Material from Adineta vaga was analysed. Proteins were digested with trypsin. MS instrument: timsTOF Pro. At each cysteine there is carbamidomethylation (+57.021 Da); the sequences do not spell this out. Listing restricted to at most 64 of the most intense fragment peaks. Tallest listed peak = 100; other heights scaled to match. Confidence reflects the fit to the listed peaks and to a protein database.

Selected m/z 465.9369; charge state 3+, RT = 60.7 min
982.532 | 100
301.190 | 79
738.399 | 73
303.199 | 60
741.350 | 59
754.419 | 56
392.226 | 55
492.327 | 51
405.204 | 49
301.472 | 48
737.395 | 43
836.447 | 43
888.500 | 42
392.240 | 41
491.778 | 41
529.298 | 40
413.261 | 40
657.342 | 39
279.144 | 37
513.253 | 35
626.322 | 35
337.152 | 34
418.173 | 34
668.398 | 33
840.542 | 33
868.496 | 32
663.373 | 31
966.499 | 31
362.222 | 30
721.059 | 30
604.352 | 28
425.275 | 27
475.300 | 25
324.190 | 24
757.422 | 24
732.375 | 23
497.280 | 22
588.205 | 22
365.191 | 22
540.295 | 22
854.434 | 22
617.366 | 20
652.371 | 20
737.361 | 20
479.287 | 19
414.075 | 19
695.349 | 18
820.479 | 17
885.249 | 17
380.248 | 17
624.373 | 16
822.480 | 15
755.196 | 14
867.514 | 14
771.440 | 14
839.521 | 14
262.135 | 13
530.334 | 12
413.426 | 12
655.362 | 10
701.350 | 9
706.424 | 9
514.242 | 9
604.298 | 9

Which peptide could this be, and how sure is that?
KIHLFDIDIPGK - firm, 98%

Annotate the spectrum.
982.532 b8 | 301.190 y3 | 754.419 b6 | 492.327 b4 | 737.395 b6-NH3 | 491.778 b8++ | 529.298 y5 | 362.222 b3-NH3 | 475.300 b4-NH3 | 757.422 y7 | 624.373 y6-H2O | 867.514 b7 | 839.521 a7

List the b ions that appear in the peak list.
b4, b6, b7 and b8.

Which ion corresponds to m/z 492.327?
The peak at m/z 492.327 is assigned to b4, which represents the first 4 residues (KIHL), charge 1+.

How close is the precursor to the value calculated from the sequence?
From the calculated m/z, 465.9380, an error of -2.4 ppm follows.